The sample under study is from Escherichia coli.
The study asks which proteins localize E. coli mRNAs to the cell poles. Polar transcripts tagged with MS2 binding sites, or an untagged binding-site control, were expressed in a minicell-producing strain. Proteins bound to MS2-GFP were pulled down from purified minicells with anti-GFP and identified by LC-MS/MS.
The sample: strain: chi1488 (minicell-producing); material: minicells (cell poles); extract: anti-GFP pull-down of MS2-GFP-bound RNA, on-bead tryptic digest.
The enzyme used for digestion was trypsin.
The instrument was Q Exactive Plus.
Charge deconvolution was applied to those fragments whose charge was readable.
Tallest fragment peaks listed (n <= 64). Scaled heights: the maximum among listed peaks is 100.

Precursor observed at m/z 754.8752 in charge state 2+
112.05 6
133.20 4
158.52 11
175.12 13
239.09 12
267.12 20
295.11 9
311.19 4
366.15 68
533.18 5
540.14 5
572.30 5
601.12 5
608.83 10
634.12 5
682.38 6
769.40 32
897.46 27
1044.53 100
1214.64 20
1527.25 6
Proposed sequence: MYAVFQSGGKQHR
P(correct): 0.99
Formula: C66H101N21O18S
Theoretical neutral mass: 1507.7354 Da
Matched intensity: 81%
Protein: Large ribosomal subunit protein bL21 (rplU, P0AG49)
Protein positions: 1-13
Species: Escherichia coli
Order not fixed by the main ion series: M1-Y2, G8-H12
Identified fragments:
112.05 6 ?
133.20 4 ?
158.52 11 ?
175.12 13 y1+
239.09 12 ?
267.12 20 a2+
295.11 9 b2+
311.19 4 ?
366.15 68 b3+
533.18 5 ?
540.14 5 ?
572.30 5 y10++
601.12 5 ?
608.83 10 ?
634.12 5 ?
682.38 6 y6+
769.40 32 y7+
897.46 27 y8+
1044.53 100 y9+
1214.64 20 y11+
1527.25 6 ?